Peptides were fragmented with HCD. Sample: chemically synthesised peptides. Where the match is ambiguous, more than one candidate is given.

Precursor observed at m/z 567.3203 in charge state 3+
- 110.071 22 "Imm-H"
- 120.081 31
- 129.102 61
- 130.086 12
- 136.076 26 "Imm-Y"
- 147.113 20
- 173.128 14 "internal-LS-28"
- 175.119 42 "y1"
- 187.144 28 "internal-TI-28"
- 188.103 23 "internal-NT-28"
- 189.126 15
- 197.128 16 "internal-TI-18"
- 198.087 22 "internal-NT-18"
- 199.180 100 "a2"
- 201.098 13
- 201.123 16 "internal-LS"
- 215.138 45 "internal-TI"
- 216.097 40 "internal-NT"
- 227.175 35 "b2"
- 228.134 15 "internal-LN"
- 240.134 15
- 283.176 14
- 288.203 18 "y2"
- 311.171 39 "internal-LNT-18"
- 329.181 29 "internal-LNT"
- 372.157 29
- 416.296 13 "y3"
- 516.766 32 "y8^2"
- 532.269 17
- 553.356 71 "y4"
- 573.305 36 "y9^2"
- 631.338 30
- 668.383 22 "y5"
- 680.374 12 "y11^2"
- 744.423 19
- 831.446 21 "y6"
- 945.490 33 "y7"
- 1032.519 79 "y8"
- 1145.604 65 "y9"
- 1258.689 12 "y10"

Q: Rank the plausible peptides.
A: ILNTILSNYDHKLR (99%)